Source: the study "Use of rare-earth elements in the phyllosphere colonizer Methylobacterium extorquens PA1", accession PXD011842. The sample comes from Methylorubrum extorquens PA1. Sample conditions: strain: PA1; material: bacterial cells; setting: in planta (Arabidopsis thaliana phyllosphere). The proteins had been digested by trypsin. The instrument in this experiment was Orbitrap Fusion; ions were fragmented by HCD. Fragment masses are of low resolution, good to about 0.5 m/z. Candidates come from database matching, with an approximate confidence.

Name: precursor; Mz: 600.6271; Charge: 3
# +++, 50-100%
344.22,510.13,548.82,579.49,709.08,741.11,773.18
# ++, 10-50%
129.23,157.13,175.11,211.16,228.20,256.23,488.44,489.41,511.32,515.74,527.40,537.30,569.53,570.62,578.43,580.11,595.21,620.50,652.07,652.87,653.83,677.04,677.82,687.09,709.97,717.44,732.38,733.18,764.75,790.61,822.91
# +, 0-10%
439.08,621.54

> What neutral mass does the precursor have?
The neutral mass is 1798.859 Da, from (m/z − 1.00728) × 3.

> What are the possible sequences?
GVVQIM(+15.99)HGC(+57.02)DGRPTTR, 0.99

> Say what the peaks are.
129.23 a2, 157.13 b2, 175.11 y1, 228.20 a3, 256.23 b3, 344.22 y6^2, 510.13 y9^2, 515.74 y13^3, 709.08 y12^2, 773.18 y13^2